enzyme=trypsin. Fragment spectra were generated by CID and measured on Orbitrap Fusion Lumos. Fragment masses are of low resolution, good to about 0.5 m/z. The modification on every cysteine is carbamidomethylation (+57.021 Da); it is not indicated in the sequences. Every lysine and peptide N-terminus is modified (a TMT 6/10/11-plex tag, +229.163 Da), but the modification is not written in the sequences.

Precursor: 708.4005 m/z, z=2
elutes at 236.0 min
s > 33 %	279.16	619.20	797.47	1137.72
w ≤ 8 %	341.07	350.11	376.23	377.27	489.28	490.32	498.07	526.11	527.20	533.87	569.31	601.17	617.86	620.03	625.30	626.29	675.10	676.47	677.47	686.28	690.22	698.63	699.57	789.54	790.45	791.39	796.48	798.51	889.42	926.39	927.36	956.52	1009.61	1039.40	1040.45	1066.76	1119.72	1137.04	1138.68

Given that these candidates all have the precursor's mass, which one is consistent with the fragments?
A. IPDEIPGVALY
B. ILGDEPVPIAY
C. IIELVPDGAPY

Option C: IIELVPDGAPY.

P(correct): 99%
Assigned peaks: 279.16 y2, 619.20 y6, 698.63 b4, 797.47 b5, 1137.72 b9, 1119.72 b9-H2O, 699.57 precursor-H2O++, 620.03 y6 iso1, 798.51 b5 iso1, 1138.68 b9 iso1